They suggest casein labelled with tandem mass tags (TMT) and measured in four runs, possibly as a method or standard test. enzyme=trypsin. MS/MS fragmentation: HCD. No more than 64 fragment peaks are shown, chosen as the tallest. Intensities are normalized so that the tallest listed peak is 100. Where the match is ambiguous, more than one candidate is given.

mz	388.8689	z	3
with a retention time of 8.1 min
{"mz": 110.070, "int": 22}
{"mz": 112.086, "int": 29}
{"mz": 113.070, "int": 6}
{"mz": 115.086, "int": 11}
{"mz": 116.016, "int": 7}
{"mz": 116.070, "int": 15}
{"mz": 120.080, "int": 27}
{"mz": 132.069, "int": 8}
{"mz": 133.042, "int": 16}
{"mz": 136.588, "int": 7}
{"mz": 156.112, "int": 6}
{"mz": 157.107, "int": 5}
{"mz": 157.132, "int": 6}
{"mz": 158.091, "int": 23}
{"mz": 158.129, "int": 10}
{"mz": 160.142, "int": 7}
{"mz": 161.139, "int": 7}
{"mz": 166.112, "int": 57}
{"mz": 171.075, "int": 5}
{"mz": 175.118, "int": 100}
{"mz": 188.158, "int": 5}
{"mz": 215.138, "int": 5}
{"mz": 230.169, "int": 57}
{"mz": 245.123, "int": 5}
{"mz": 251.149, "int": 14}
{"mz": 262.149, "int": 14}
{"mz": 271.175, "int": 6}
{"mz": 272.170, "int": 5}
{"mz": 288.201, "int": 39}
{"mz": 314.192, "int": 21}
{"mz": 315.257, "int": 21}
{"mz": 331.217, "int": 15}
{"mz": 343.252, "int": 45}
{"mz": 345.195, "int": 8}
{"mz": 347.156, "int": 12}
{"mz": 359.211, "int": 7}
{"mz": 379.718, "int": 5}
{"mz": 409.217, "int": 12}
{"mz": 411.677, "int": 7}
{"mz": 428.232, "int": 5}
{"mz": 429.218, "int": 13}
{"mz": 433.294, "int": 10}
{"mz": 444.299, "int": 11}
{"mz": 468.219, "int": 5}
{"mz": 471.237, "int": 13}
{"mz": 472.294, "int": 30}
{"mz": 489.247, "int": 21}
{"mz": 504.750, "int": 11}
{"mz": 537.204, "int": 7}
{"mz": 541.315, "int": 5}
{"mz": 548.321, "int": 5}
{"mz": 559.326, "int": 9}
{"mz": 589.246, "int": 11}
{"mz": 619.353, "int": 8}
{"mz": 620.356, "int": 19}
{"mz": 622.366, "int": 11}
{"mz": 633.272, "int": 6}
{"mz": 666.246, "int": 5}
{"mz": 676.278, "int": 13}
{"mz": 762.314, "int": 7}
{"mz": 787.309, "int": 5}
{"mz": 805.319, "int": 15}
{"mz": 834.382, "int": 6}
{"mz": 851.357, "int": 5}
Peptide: [TMT6plex]-LESC[Carbamidomethyl]DRR
P(correct): 0.95
PTMs: a TMT 6/10/11-plex tag on the N-terminus and carbamidomethylation on C4
Elemental formula: C43[13C]4H82N15[15N]O16S
Calculated monoisotopic mass: 1163.5920 Da
Share of listed intensity explained: 56%
Backbone bonds with an ion: 5 of 6
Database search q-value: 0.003
Observed mass: 1163.585 Da
Order not shown by the fragments: C4-D5
Fragment matches: y1 175.118 | y2 331.217 | y2^2 166.112 | y5^2 347.156 | y6^2 411.677 | b1 343.252 | b2 472.294 | b3 559.326 | b5 834.382 | y1-H2O 157.107 | y1-NH3 158.091 | y2-NH3 314.192 | y3-H2O 428.232 | y3-NH3 429.218 | y4-NH3 589.246 | y5-NH3 676.278 | y6-NH3 805.319 | b3-H2O 541.315 | a1 315.257 | a2 444.299 | Imm-R-NH3 112.086 | Imm-C(cam) 133.042 | tag ion 230.169